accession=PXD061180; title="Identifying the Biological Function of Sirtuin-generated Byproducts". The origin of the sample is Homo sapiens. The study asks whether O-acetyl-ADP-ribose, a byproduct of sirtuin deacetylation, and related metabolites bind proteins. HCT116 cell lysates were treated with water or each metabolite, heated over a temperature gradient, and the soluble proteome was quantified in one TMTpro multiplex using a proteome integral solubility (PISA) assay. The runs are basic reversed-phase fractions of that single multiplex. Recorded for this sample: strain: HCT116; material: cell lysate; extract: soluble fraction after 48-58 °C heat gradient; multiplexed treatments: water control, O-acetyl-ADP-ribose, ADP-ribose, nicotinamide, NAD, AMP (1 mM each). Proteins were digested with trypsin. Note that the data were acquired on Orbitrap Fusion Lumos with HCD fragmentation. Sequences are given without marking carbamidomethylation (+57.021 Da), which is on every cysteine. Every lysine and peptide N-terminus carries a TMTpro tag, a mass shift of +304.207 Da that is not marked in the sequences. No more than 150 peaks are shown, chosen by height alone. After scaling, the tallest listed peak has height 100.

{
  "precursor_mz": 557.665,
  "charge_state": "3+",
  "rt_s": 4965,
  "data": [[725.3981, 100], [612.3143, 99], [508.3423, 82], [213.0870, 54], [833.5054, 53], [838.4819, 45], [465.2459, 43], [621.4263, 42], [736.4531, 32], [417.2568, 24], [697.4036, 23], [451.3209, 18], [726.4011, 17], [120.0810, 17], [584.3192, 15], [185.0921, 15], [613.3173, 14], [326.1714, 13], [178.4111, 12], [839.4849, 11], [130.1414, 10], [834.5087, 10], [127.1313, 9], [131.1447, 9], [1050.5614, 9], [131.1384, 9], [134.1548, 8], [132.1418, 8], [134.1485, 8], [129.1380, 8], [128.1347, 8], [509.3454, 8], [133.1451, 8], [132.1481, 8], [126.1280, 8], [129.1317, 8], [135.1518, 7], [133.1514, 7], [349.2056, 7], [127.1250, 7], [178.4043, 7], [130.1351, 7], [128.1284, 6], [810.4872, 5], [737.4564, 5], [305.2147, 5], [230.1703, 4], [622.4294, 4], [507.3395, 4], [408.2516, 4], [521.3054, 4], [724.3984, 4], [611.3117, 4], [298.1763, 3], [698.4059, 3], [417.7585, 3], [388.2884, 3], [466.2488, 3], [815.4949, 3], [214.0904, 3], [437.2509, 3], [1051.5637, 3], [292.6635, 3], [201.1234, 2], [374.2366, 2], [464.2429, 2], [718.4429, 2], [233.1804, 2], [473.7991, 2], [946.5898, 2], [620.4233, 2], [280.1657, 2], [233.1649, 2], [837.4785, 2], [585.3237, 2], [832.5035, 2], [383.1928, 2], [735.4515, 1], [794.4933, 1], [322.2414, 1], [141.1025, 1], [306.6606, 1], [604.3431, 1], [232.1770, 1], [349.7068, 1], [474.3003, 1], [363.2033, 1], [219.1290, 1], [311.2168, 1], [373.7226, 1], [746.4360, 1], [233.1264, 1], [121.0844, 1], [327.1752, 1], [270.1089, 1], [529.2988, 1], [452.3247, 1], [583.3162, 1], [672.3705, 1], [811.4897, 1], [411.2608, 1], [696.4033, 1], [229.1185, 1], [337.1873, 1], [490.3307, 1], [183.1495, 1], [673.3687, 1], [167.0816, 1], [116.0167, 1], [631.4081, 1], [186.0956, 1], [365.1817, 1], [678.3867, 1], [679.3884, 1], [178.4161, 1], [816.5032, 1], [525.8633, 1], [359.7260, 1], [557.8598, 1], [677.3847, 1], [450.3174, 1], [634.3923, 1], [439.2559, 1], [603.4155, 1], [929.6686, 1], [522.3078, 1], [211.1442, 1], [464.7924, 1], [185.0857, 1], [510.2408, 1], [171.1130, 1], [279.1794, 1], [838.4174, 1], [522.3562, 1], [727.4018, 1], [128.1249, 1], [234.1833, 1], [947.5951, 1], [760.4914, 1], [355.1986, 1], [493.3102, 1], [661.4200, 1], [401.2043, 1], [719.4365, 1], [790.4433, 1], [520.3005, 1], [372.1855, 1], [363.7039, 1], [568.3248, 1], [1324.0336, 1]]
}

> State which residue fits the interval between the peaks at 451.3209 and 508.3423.
It works out to 57.0214, which fits glycine (G) (residue mass 57.0215).

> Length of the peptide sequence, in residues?
It contains 9 residues.

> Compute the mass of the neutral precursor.
Subtract 1.00728 from the m/z and multiply the result by 3: 1669.973 Da.

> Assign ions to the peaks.
120.0810 (imm. F) | 121.0844 (imm. F iso1) | 126.1280 (reporter ion) | 127.1250 (reporter ion) | 127.1313 (reporter ion) | 128.1249 (reporter ion) | 128.1284 (reporter ion) | 128.1347 (reporter ion) | 129.1317 (reporter ion) | 129.1380 (reporter ion) | 130.1351 (reporter ion) | 130.1414 (reporter ion) | 131.1384 (reporter ion) | 131.1447 (reporter ion) | 132.1418 (reporter ion) | 132.1481 (reporter ion) | 133.1451 (reporter ion) | 133.1514 (reporter ion) | 134.1485 (reporter ion) | 134.1548 (reporter ion) | 135.1518 (reporter ion) | 171.1130 (int LG) | 183.1495 (int LP-CO) | 185.0921 (int PD-CO) | 186.0956 (int PD-CO iso1) | 201.1234 (int DL-CO) | 211.1442 (int LP) | 213.0870 (int PD) | 214.0904 (int PD iso1) | 229.1185 (int DL) | 305.2147 (cleaved tag) | 311.2168 (y_3++) | 326.1714 (int LPD) | 327.1752 (int LPD iso1) | 359.7260 (y_4-H2O++) | 383.1928 (int PDLG) | 408.2516 (y_5-H2O++) | 417.2568 (y_5++) | 417.7585 (y_5++ iso1) | 437.2509 (a_1) | 439.2559 (int ILPD) | 451.3209 (y_1) | 452.3247 (y_1 iso1) | 464.7924 (y_6-H2O++) | 465.2459 (b_1) | 466.2488 (b_1 iso1) | 473.7991 (y_6++) | 474.3003 (y_6++ iso1) | 490.3307 (y_2-H2O) | 508.3423 (y_2) | 509.3454 (y_2 iso1) | 584.3192 (a_2) | 585.3237 (a_2 iso1) | 603.4155 (y_3-H2O) | 612.3143 (b_2) | 613.3173 (b_2 iso1) | 621.4263 (y_3) | 622.4294 (y_3 iso1) | 697.4036 (a_3) | 698.4059 (a_3 iso1) | 718.4429 (y_4-H2O) | 725.3981 (b_3) | 726.4011 (b_3 iso1) | 727.4018 (b_3 iso2) | 736.4531 (y_4) | 737.4564 (y_4 iso1) | 810.4872 (a_4) | 811.4897 (a_4 iso1) | 815.4949 (y_5-H2O) | 816.5032 (y_5-H2O iso1) | 833.5054 (y_5) | 834.5087 (y_5 iso1) | 838.4819 (b_4) | 839.4849 (b_4 iso1) | 946.5898 (y_6) | 947.5951 (y_6 iso1) | 1050.5614 (b_6) | 1051.5637 (b_6 iso1)

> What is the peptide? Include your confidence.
{"CFILPDLGK": "99%"}

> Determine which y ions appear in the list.
y1, y2, y3, y4, y5 and y6.